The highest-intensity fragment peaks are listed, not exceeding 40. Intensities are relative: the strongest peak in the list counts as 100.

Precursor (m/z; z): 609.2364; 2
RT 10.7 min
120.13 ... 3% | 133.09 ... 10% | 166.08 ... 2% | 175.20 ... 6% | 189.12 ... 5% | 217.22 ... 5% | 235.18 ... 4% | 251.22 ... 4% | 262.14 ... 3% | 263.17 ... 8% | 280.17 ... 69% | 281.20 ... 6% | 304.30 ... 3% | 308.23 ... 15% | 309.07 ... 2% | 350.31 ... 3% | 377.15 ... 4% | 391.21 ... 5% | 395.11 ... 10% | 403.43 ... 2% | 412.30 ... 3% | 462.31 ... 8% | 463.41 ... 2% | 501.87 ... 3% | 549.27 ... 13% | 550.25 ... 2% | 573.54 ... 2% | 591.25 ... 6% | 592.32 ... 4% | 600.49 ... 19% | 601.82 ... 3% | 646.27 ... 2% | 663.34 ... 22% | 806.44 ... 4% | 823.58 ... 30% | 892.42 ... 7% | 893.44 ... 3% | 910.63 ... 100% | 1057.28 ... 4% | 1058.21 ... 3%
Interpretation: C[Carbamidomethyl]FSC[Carbamidomethyl]NSASER (very high, 99%)
PTMs: carbamidomethylation on C1 and carbamidomethylation on C4
Calculated monoisotopic mass: 1216.4601 Da
Intensity explained: 82%
Bonds covered: 8 of 9
Source protein: Ras GTPase-activating protein nGAP (RASAL2, Q9UJF2)
Residues: 137-146
Peak assignments: 120.13 [Imm-F] | 133.09 [a1] | 175.20 [y1] | 280.17 [a2] | 304.30 [y2] | 308.23 [b2] | 377.15 [b3-H2O] | 391.21 [y3] | 395.11 [b3] | 412.30 [y7^2] | 462.31 [y4] | 463.41 [y4 M+1] | 549.27 [y5] | 550.25 [y5 M+1] | 600.49 [precursor-H2O^2] | 646.27 [y6-NH3] | 663.34 [y6] | 806.44 [y7-NH3] | 823.58 [y7] | 892.42 [y8-H2O] | 910.63 [y8]

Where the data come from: Species listed for the study: Homo sapiens and Human coronavirus OC43. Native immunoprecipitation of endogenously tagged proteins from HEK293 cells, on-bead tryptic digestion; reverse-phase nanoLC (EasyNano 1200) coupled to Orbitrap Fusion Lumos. Recorded for this sample: strain: HEK293; material: cells. Digest: trypsin. Instrument: Orbitrap Fusion Lumos (fragmentation by HCD). Low-resolution MS/MS; allow 0.5 m/z on fragment masses.